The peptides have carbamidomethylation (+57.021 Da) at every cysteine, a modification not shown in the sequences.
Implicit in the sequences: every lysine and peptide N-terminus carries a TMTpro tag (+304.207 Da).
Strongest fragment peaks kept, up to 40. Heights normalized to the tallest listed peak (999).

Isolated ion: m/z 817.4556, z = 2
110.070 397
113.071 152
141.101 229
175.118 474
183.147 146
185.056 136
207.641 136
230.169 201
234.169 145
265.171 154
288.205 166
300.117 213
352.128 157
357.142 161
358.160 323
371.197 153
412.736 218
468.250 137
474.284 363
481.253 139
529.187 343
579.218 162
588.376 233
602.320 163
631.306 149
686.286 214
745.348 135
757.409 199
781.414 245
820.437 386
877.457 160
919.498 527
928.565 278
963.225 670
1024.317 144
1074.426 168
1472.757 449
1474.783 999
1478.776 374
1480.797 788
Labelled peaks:
- 175.12: y1
- 288.21: y2
- 602.32: y6
- 820.44: b5
- 919.50: b6
Best candidate: SAEDLVLEGAGLR
Confidence: leaning, 75%
Measured neutral mass: 1632.897 Da

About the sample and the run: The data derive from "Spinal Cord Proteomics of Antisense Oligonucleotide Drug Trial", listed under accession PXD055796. organism=Homo sapiens. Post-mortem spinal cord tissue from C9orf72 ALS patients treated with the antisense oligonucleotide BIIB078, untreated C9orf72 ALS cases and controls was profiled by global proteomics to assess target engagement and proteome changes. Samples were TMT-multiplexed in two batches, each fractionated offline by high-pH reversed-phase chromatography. The sample: run type: fraction series; material: spinal cord tissue; extract: high-pH reversed-phase peptide fraction; fraction: 57. Digest: trypsin. MS/MS on Orbitrap Astral, fragmentation by HCD.